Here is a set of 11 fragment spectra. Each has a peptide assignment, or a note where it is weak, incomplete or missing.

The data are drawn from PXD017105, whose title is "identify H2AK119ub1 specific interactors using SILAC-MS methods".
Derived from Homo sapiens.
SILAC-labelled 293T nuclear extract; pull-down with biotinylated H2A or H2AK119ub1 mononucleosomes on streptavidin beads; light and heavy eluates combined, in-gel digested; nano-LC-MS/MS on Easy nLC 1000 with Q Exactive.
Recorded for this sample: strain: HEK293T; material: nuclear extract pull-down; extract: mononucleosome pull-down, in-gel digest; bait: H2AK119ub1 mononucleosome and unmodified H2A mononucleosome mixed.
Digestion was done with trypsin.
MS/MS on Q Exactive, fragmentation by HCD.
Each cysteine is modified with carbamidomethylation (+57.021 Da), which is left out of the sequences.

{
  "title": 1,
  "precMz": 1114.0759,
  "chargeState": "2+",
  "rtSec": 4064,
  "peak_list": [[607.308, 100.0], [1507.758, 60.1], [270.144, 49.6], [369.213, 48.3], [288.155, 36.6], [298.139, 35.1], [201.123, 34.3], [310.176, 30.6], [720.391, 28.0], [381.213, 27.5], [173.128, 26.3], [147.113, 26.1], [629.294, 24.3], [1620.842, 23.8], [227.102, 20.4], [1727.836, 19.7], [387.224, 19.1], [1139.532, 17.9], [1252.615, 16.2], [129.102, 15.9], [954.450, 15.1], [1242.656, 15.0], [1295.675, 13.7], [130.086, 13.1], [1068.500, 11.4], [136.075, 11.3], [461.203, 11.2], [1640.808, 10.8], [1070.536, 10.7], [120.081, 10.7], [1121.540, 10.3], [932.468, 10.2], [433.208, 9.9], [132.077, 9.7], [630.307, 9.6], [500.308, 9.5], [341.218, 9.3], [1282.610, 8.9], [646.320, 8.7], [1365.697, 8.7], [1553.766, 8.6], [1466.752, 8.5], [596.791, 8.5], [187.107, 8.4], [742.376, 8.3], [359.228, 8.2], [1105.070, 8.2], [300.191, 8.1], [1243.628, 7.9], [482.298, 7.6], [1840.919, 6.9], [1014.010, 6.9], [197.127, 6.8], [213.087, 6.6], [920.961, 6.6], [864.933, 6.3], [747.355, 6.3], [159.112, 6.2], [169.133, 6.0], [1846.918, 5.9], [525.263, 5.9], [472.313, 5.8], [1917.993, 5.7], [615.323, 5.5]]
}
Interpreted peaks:
147.113 → y1
310.176 → y2
381.213 → y3
607.308 → y5
720.391 → y6
954.450 → y8
1068.500 → y9
1139.532 → y10
1252.615 → y11
1365.697 → y12
1466.752 → y13
1553.766 → y14
1640.808 → y15
1727.836 → y16
1840.919 → y17
920.961 → y17^2+
1014.010 → y19^2+
201.123 → b2
288.155 → b3
387.224 → b4
500.308 → b5
1507.758 → b15
1620.842 → b16
1846.918 → b18
1917.993 → b19
129.102 → y1-18
130.086 → y1-17
270.144 → b3-18
369.213 → b4-18
482.298 → b5-18
173.128 → a2
359.228 → a4
472.313 → a5
1105.070 → precursor-18^2+
159.112 → int(SV-28)
187.107 → int(SV)
227.102 → int(PE)
298.139 → int(PEA)
300.191 → int(LSV)
461.203 → int(PEAY)
136.075 → immonium Y
First choice: SLSVLSSSTIIANPDIPEAYK with a sodium ion in place of a proton (+21.982 Da); the site is not settled
P(correct): 0.90

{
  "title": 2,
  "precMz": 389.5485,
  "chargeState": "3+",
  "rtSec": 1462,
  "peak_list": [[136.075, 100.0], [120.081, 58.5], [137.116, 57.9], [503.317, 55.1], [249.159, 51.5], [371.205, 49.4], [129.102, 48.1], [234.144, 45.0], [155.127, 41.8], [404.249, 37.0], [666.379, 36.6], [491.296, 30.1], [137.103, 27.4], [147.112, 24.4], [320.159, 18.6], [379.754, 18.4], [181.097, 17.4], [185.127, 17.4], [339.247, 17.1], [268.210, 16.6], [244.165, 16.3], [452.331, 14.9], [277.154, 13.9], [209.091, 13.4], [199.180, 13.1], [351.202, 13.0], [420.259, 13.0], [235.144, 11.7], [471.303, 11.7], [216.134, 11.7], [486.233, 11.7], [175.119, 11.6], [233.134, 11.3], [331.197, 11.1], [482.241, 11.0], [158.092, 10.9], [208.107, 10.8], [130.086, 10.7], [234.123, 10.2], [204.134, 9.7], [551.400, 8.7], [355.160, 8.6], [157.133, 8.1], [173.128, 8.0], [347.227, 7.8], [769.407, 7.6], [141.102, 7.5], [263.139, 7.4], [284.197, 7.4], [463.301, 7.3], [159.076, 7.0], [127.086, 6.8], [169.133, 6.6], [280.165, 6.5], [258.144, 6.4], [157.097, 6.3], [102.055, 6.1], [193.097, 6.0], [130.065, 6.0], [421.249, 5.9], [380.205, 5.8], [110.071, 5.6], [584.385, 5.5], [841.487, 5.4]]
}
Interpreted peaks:
185.127 → y1
371.205 → y2
486.233 → y3
769.407 → y5
120.081 → immonium F
First choice: K(+8.01)NFFK(+8.01)DWR(+10.01)
P(correct): 0.35

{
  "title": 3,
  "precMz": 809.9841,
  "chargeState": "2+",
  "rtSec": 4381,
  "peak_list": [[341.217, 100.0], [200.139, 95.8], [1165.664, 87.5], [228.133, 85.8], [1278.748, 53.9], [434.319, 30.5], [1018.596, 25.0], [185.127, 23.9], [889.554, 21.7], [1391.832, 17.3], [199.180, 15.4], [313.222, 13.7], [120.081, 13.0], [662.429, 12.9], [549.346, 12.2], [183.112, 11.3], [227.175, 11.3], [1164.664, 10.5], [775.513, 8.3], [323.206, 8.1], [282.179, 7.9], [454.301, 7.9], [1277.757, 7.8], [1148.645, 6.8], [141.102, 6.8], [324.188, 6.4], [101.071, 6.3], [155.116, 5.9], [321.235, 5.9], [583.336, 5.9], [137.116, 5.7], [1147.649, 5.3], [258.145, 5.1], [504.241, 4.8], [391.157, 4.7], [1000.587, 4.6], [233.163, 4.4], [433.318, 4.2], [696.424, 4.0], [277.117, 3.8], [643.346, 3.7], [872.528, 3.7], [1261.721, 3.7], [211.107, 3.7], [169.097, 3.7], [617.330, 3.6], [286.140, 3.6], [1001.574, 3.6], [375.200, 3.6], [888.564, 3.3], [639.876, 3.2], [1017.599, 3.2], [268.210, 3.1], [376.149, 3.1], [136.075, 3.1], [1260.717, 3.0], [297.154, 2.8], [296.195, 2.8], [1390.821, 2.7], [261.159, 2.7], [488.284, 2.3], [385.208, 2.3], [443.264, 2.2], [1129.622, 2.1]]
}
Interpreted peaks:
185.127 → y1
321.235 → y2
434.319 → y3
549.346 → y4
662.429 → y5
775.513 → y6
889.554 → y7
1018.596 → y8
1165.664 → y9
583.336 → y9^2+
1278.748 → y10
639.876 → y10^2+
1391.832 → y11
696.424 → y11^2+
228.133 → b2
341.217 → b3
454.301 → b4
872.528 → y7-17
1000.587 → y8-18
1001.574 → y8-17
1147.649 → y9-18
1148.645 → y9-17
1261.721 → y10-17
211.107 → b2-17
323.206 → b3-18
324.188 → b3-17
200.139 → a2
313.222 → a3
199.180 → int(LL-28)
227.175 → int(LL)
233.163 → int(IF-28)
261.159 → int(IF)
277.117 → int(FE)
391.157 → int(FEN)
504.241 → int(IFEN)
120.081 → immonium F
First choice: NLLIFENLIDLK(+8.01)R(+10.01)
P(correct): 0.99

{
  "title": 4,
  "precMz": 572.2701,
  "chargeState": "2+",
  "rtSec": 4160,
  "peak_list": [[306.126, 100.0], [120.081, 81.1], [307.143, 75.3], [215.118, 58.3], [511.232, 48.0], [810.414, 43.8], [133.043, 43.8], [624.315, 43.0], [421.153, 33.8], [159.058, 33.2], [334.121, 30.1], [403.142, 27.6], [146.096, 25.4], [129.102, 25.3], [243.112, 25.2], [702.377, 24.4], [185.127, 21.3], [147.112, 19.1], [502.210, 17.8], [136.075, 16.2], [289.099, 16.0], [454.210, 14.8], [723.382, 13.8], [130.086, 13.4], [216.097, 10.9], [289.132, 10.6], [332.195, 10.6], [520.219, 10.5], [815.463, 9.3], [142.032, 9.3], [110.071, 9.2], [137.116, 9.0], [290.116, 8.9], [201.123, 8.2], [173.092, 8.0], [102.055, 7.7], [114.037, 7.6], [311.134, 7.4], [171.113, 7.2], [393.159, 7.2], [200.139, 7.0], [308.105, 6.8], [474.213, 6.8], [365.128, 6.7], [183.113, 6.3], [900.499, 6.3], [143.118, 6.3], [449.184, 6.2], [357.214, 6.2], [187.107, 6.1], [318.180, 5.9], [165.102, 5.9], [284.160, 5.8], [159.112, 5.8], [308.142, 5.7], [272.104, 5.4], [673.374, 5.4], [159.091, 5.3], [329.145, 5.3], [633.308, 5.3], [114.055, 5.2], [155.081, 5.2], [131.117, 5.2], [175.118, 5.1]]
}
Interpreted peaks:
147.112 → y1
307.143 → y2
454.210 → y3
511.232 → y4
624.315 → y5
723.382 → y6
810.414 → y7
334.121 → b2
421.153 → b3
520.219 → b4
633.308 → b5
129.102 → y1-18
130.086 → y1-17
289.132 → y2-18
290.116 → y2-17
403.142 → b3-18
502.210 → b4-18
159.058 → a1
306.126 → a2
393.159 → a3
143.118 → int(LG-28)
159.112 → int(SV-28)
171.113 → int(LG)
187.107 → int(SV)
308.105 → int(FC)
318.180 → int(LGF)
357.214 → int(SVLG)
365.128 → int(GFC)
120.081 → immonium F
133.043 → immonium C(cam)
First choice: (+26.02)-CFSVLGFCK
P(correct): 0.90

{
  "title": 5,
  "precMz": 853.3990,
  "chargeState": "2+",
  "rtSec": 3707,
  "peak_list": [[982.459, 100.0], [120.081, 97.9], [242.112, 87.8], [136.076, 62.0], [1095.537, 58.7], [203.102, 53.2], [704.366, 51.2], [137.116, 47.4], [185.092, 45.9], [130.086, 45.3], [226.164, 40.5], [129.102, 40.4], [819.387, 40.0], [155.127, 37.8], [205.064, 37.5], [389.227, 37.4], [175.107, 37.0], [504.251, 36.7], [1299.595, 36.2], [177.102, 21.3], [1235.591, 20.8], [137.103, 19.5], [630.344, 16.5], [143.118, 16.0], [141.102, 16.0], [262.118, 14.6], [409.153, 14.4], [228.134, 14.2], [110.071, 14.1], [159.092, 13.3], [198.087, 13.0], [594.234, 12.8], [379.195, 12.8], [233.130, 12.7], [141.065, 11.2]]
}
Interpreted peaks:
155.127 → y1
226.164 → y2
389.227 → y3
504.251 → y4
704.366 → y6
819.387 → y7
982.459 → y8
1095.537 → y9
1299.595 → y11
203.102 → b2
137.116 → y1-18
1235.591 → y11-64
185.092 → b2-18
242.112 → b3-18
175.107 → a2
205.064 → int(GM(+15.99))
262.118 → int(GFG)
409.153 → int(GFGM(+15.99))
120.081 → immonium F
136.076 → immonium Y
First choice: TTGFGM(+15.99)IYDSLDYAK(+8.01)
P(correct): 0.99

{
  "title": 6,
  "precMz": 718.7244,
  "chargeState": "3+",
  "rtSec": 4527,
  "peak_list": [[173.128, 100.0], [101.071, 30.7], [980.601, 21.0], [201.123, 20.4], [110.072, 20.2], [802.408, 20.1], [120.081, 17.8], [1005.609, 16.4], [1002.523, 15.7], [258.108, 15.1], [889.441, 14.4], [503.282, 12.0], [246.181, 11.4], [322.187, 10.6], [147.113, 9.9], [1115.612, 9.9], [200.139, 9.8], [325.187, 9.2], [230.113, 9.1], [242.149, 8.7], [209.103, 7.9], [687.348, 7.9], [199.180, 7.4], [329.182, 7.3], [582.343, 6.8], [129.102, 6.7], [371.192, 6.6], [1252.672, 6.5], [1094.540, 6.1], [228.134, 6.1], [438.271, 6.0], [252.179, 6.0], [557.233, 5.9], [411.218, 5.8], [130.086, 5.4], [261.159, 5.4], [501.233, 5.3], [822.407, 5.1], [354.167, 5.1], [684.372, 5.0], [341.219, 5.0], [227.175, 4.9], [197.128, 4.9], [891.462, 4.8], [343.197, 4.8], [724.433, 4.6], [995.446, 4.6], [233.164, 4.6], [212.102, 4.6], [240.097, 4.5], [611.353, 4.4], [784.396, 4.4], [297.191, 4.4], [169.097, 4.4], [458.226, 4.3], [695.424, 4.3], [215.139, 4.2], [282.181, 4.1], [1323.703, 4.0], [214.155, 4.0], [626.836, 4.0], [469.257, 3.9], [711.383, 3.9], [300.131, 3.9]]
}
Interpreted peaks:
147.113 → y1
246.181 → y2
503.282 → y5
802.408 → y7
889.441 → y8
1002.523 → y9
1115.612 → y10
1252.672 → y11
626.836 → y11^2+
1323.703 → y12
201.123 → b2
329.182 → b3
458.226 → b4
129.102 → y1-18
130.086 → y1-17
687.348 → y6-18
784.396 → y7-18
173.128 → a2
199.180 → int(IL-28)
209.103 → int(AH)
214.155 → int(LQ-28)
227.175 → int(IL)
230.113 → int(QE-28)
233.164 → int(LF-28)
240.097 → int(QE-18)
242.149 → int(LQ)
258.108 → int(QE)
261.159 → int(LF)
322.187 → int(LAH)
371.192 → int(LQE)
469.257 → int(FLAH)
557.233 → int(PW(+15.99)GAE)
101.071 → immonium Q
110.072 → immonium H
120.081 → immonium F
First choice: SLQELFLAHILSPW(+15.99)GAEVK
P(correct): 0.70
Not ruled out: SLQELFLAHILSP(+15.99)WGAEVK, probability 0.05

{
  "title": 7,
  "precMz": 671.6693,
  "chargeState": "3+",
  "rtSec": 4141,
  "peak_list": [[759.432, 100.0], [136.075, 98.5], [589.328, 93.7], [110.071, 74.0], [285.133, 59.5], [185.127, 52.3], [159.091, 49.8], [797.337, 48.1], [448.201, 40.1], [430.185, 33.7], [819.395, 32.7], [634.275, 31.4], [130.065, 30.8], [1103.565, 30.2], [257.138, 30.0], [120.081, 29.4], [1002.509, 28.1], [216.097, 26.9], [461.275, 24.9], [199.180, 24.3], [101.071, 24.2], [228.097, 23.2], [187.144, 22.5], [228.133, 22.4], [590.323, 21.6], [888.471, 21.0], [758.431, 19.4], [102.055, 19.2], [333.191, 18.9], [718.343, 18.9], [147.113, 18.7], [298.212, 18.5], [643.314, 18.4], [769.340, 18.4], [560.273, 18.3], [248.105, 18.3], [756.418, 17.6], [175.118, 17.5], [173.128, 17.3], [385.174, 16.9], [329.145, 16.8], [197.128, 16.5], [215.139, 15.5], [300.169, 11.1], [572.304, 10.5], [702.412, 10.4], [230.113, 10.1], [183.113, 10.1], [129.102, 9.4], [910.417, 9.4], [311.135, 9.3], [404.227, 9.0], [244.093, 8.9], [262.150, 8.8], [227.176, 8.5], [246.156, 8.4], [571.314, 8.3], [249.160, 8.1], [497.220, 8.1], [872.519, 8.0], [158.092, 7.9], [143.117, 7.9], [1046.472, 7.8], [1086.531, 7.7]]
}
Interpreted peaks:
185.127 → y1
298.212 → y2
461.275 → y3
589.328 → y4
702.412 → y5
759.432 → y6
888.471 → y7
1002.509 → y8
1103.565 → y9
285.133 → b2
448.201 → b3
634.275 → b4
797.337 → b5
910.417 → b6
572.304 → y4-17
1086.531 → y9-17
430.185 → b3-18
257.138 → a2
769.340 → a5
187.144 → int(LT-28)
197.128 → int(LT-18)
215.139 → int(LT)
216.097 → int(TN)
244.093 → int(NE)
311.135 → int(FY)
101.071 → immonium Q
102.055 → immonium E
110.071 → immonium H
120.081 → immonium F
136.075 → immonium Y
159.091 → immonium W
First choice: HFYWYLTNEGIQYLR(+10.01)
P(correct): 0.99

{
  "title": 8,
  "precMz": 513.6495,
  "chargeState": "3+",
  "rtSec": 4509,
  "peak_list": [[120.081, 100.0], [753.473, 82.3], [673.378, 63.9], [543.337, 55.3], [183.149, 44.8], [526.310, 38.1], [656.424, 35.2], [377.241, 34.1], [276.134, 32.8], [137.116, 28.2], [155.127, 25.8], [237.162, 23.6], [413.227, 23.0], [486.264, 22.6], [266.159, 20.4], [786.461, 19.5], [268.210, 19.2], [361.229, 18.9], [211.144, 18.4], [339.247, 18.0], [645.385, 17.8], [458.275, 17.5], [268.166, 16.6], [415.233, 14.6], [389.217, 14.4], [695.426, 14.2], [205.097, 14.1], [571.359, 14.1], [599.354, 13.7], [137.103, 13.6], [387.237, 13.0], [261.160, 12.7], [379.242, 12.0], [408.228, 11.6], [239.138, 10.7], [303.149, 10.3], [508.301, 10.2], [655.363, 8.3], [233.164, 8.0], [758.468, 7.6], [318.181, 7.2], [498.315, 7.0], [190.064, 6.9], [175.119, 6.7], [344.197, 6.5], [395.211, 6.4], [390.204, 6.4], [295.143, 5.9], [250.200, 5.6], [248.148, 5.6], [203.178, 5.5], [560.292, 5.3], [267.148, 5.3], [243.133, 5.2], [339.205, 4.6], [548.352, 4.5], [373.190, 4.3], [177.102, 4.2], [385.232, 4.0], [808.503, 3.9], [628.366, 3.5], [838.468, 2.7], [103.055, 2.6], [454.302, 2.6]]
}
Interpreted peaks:
155.127 → y1
268.210 → y2
339.247 → y3
543.337 → y5
656.424 → y6
753.473 → y7
377.241 → y7^2+
266.159 → b2
379.242 → b3
526.310 → b4
673.378 → b5
786.461 → b6
137.116 → y1-18
250.200 → y2-18
248.148 → b2-18
361.229 → b3-18
508.301 → b4-18
655.363 → b5-18
498.315 → a4
645.385 → a5
758.468 → a6
177.102 → int(GF-28)
183.149 → int(LP-28)
205.097 → int(GF)
211.144 → int(LP)
233.164 → int(LF-28)
243.133 → int(EL)
261.160 → int(LF)
267.148 → int(FF-28)
268.166 → int(PLG)
276.134 → int(GFA)
295.143 → int(FF)
318.181 → int(LGF)
389.217 → int(LGFA)
390.204 → int(ELF)
408.228 → int(LFF)
415.233 → int(PLGF)
599.354 → int(PLGFAL)
120.081 → immonium F
First choice: K(+8.01)ELFFLPLGFALK(+8.01)
P(correct): 0.99

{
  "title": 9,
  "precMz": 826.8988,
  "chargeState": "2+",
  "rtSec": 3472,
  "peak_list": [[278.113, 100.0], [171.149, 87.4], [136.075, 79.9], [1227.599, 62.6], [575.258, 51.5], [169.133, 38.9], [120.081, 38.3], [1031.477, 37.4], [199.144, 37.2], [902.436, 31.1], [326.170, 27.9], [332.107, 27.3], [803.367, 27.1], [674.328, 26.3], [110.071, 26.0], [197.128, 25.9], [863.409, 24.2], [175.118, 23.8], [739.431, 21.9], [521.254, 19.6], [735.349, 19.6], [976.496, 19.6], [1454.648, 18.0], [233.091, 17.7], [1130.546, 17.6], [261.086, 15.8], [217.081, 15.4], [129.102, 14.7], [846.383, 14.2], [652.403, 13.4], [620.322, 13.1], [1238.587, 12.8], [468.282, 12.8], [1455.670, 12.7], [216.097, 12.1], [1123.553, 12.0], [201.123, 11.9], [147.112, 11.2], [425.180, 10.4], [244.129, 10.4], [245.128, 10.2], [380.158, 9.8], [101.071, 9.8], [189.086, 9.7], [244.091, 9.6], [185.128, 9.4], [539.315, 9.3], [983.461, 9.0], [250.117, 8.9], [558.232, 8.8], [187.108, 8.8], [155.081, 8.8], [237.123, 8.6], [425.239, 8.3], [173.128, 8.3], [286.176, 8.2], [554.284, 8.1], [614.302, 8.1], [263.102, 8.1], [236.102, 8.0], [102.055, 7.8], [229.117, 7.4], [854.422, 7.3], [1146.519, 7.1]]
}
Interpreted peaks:
147.112 → y1
521.254 → y5
620.322 → y6
735.349 → y7
863.409 → y8
976.496 → y9
1123.553 → y10
1238.587 → y11
1454.648 → y13
199.144 → b2
286.176 → b3
129.102 → y1-18
846.383 → y8-17
171.149 → a2
332.107 → int(SED)
101.071 → immonium Q
102.055 → immonium E
120.081 → immonium F
First choice: VVSEDFLQDVS(+27.99)ASTK
P(correct): 0.35
Not ruled out: VVSEDFLQDVSAS(+27.99)TK, probability 0.35; VVSEDFLQDVSAST(+27.99)K, probability 0.20

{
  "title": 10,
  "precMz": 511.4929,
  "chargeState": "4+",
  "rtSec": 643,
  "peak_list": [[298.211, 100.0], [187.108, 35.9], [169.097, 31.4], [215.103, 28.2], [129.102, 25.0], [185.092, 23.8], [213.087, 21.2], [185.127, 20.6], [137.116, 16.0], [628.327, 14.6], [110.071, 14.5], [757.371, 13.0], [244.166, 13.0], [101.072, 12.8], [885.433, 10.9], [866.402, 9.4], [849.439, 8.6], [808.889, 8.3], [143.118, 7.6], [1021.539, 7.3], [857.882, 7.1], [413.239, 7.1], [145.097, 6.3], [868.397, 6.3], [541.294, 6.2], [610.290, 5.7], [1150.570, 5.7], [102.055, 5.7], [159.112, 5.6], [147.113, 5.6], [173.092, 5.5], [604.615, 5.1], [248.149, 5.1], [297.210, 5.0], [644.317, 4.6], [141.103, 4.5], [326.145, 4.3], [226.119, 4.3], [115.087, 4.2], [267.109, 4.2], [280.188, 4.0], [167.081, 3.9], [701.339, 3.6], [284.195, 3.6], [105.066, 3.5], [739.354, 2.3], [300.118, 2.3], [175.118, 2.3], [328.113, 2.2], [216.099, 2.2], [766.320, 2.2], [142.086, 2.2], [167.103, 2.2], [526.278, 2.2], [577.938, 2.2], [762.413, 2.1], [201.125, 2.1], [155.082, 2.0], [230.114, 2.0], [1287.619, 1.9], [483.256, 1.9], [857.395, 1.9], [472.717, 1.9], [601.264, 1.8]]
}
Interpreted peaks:
185.127 → y1
298.211 → y2
413.239 → y3
541.294 → y4
628.327 → y5
757.371 → y6
885.433 → y7
1021.539 → y8
1150.570 → y9
644.317 → y10^2+
701.339 → y11^2+
808.889 → y13^2+
866.402 → y14^2+
577.938 → y14^3+
610.290 → y15^3+
215.103 → b2
739.354 → y6-18
868.397 → y7-17
857.395 → y14-18^2+
857.882 → y14-17^2+
187.108 → a2
185.092 → int(DP-28)
213.087 → int(DP)
216.099 → int(SQ)
267.109 → int(HE)
300.118 → int(PDS)
328.113 → int(DPD)
101.072 → immonium Q
102.055 → immonium E
110.071 → immonium H
First choice: VDPDSQNHEK(+8.01)QESQDLR(+10.01)
P(correct): 0.99

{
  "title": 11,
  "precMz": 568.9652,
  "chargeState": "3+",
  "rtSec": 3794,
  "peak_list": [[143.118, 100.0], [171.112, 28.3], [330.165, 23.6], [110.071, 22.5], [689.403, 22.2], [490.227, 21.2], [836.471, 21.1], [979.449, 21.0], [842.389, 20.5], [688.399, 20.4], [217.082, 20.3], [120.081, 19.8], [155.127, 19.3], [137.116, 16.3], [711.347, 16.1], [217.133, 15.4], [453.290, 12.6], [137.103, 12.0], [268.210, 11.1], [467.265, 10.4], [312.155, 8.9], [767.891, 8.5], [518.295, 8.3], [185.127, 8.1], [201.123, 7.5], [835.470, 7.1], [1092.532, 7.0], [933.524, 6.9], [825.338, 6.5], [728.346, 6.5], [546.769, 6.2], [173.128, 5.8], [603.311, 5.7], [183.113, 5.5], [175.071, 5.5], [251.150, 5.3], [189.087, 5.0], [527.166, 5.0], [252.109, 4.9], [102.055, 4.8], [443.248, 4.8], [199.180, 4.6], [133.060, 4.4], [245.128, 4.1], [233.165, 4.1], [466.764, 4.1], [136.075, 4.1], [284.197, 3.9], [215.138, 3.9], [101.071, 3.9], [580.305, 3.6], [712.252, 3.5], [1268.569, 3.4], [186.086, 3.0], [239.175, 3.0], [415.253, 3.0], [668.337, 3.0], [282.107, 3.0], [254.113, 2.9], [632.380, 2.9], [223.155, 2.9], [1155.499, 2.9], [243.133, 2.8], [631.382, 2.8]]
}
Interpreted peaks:
155.127 → y1
268.210 → y2
453.290 → y4
728.346 → y6
842.389 → y7
979.449 → y8
490.227 → y8^2+
1092.532 → y9
546.769 → y9^2+
603.311 → y10^2+
711.347 → y12^2+
767.891 → y13^2+
171.112 → b2
284.197 → b3
137.116 → y1-18
143.118 → a2
173.128 → int(LS-28)
183.113 → int(LS-18)
186.086 → int(GQ)
189.087 → int(SE-28)
201.123 → int(LS)
215.138 → int(EL-28)
217.082 → int(SE)
223.155 → int(LH-28)
243.133 → int(EL)
251.150 → int(LH)
252.109 → int(HN)
312.155 → int(LSE-18)
330.165 → int(LSE)
443.248 → int(LLSE)
527.166 → int(HNCD)
101.071 → immonium Q
102.055 → immonium E
110.071 → immonium H
First choice: GLLSELLHNCDGQLK(+8.01)
P(correct): 0.99